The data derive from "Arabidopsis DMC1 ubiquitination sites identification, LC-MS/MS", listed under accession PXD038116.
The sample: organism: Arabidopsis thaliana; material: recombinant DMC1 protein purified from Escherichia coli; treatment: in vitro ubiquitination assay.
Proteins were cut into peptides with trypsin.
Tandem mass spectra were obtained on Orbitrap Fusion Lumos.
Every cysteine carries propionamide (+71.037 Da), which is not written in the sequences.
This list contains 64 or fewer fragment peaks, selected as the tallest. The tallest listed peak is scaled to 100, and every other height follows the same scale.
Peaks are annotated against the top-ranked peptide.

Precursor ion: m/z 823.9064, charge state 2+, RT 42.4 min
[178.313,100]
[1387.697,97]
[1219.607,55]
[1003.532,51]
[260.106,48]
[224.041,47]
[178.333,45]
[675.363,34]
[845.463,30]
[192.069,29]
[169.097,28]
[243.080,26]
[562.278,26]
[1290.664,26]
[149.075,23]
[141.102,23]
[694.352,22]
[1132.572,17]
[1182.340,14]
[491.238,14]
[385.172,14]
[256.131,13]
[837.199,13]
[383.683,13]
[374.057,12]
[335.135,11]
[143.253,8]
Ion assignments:
491.238 → y(5)
562.278 → y(6) +A
675.363 → y(7) +I
845.463 → y(9) +GI
1003.532 → y(11) +GT
1132.572 → y(12) +E
1219.607 → y(13) +S
1387.697 → y(15) +PA
694.352 → y(15)++
260.106 → b(2) +MQ
243.080 → b(2)-NH3
141.102 → internal-PA-CO
169.097 → internal-PA
256.131 → internal-PAS
385.172 → internal-PASE
Proposed peptides:
1. MQPASEGTGIIAGGAMR | 0.99
Modifications: none
Precursor mass error: +4.0 ppm